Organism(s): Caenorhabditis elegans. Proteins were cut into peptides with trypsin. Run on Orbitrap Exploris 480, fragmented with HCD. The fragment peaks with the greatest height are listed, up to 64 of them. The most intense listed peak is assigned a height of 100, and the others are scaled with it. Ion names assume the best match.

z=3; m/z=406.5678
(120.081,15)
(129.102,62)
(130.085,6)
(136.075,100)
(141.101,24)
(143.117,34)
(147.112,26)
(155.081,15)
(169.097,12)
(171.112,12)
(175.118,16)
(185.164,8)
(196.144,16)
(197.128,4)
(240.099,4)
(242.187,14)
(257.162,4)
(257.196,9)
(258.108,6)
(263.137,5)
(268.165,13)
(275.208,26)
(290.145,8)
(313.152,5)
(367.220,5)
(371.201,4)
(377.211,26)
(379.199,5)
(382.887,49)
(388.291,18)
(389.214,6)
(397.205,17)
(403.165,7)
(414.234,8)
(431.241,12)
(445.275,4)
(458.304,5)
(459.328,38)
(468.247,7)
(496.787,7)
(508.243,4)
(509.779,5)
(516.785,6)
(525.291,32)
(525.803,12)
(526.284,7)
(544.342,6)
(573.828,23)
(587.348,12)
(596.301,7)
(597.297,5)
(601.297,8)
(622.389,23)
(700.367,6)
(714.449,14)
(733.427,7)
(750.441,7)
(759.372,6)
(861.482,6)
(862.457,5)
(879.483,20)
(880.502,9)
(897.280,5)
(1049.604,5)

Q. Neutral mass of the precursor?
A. Subtract 1.00728 from the m/z and multiply the result by 3: 1216.682 Da.

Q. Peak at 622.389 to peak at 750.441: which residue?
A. The interval measures 128.052 and matches glutamine (Q), residue mass 128.059.

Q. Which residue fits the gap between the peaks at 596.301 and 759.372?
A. They sit 163.071 apart, and that matches tyrosine (Y) (residue mass 163.063).

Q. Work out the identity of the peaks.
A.
y1+ +K: 147.11
y2+ +K: 275.21
y3+ +I: 388.29
y4+ +A: 459.33
y5+ +Y: 622.39
y6+ +Q: 750.44
y7+ +E: 879.48
y8++ +L: 496.79
y9+ +G: 1049.60
y10++ +P: 573.83
y10+++: 382.89
b2+ +AP: 169.10
b5+ +GLE: 468.25
b6+ +Q: 596.30
b7+ +Y: 759.37
y1-H2O+: 129.10
y1-NH3+: 130.09
y2-H2O+: 257.20
y6-NH3+: 733.43
y6-NH3++: 367.22
y7-H2O+: 861.48
y7-NH3+: 862.46
y7-H2O++: 431.24
y9-NH3++: 516.79
a2+: 141.10
int GL-CO: 143.12
int PG: 155.08
int GL: 171.11
int EQ-H2O: 240.10
int IK: 242.19
int EQ: 258.11
int PGL: 268.17
int PGLE: 397.21
imm. Y: 136.08

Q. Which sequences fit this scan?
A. APGLEQYAIKK 99%